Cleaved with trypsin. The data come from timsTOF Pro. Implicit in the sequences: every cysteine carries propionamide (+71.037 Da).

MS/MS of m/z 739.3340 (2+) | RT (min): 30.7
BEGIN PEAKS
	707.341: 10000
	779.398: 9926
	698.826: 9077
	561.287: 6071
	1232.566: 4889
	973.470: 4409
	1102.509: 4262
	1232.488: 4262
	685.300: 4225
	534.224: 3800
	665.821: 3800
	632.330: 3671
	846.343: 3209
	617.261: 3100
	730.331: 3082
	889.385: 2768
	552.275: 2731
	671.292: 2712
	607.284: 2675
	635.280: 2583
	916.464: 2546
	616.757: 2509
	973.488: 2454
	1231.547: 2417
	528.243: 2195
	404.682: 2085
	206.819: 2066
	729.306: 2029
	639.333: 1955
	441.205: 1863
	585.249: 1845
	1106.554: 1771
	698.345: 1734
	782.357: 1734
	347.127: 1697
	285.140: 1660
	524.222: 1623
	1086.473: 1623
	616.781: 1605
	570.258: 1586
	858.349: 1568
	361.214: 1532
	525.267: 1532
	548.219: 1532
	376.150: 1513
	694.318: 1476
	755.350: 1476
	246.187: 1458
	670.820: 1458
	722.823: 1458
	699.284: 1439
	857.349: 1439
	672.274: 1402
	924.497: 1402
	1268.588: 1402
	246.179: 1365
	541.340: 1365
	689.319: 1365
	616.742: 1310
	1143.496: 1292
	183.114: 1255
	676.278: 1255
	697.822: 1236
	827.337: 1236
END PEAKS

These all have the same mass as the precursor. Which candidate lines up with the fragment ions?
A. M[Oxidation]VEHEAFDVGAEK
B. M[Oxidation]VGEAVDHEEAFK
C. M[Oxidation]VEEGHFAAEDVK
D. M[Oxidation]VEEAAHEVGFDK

Select C (M[Oxidation]VEEGHFAAEDVK).

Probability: 0.99
Peak assignments: 183.11 [b2-CH4SO+], 246.18 [y2+], 361.21 [y3+], 376.15 [b3+], 561.29 [y5+], 607.28 [y11-H2O++], 616.74 [b11++], 632.33 [y6+], 635.28 [b6-CH4SO+], 665.82 [y12++], 699.28 [b6+], 730.33 [precursor-H2O++], 779.40 [y7+], 846.34 [b7+], 916.46 [y8+], 973.47 [y9+], 1102.51 [y10+], 1231.55 [y11+], 1232.49 [b11+]